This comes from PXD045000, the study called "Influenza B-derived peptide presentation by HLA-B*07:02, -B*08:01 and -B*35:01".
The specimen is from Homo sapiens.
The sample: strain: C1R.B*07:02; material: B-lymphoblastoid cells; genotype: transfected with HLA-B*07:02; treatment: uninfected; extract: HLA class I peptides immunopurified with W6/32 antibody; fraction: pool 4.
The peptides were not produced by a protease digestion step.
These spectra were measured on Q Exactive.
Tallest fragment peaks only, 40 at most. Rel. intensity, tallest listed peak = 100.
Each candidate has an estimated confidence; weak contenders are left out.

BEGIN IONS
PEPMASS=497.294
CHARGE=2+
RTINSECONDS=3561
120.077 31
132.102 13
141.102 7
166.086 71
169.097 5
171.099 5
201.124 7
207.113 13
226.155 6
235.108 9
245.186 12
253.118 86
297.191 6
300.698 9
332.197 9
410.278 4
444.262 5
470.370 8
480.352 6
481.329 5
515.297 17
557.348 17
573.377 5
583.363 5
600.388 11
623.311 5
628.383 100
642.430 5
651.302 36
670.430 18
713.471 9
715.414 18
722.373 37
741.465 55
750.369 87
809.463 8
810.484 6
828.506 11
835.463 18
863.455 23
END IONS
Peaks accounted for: 166.086 = y1 | 253.118 = y2 | 169.097 = b2 | 297.191 = b3 | 515.297 = b5 | 628.383 = b6 | 741.465 = b7 | 828.506 = b8 | 235.108 = y2-18 | 810.484 = b8-18 | 141.102 = a2 | 600.388 = a6 | 713.471 = a7 | 201.124 = internal-IS | 226.155 = internal-PK | 332.197 = internal-AFI | 444.262 = internal-PKAF | 557.348 = internal-PKAFI | 670.430 = internal-PKAFII
Top candidate: APKAFIISF
ID confidence: near certain
Modified residues: none
Formula: C50H76N10O11
Explained intensity: 56%
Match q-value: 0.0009
Protein match: Phosphopantothenate--cysteine ligase (PPCS, Q9HAB8)
Position in protein: 222-230
Order not shown by the fragments: A1-P2, A4-F5